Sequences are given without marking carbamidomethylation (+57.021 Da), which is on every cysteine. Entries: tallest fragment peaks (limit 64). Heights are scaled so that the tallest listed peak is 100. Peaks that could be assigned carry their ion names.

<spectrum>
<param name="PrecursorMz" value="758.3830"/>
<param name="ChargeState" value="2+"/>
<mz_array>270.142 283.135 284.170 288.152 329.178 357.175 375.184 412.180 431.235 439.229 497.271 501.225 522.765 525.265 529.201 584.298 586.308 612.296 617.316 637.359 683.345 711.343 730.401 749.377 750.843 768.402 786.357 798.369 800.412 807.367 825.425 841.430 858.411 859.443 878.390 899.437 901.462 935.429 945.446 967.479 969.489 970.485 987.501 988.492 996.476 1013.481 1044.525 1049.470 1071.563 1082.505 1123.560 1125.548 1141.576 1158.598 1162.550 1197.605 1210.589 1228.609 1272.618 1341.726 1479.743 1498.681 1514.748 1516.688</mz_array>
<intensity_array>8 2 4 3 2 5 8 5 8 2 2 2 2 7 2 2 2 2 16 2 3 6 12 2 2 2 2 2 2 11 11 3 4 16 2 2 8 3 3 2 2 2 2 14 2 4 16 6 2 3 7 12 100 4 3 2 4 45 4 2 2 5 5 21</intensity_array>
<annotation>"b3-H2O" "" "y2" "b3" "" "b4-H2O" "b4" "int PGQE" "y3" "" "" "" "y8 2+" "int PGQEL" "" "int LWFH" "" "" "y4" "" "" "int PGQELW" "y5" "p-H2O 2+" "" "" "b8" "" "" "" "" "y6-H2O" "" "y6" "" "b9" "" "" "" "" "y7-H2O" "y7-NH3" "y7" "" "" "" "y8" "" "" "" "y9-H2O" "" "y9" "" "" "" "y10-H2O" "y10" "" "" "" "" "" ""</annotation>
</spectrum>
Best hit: SSISPGQELWFHK
Est. probability: 99%
Monoisotopic mass: 1514.7518 Da
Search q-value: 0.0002
Protein match: Endothelial lipase (Lipg, Q9WVG5)
Position in protein: 470-482
Stretches of unproven order: S1-I3, H12-K13

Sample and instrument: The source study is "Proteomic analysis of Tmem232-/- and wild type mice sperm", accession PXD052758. Taxonomy: Mus musculus. Sample details: material: sperm from caudal epididymis; time: 8 weeks old; multiplexed genotypes: Tmem232 knockout and wild type. For digestion, trypsin was used. Run on timsTOF Pro. The software merged each recognised isotope cluster into one peak at charge 1.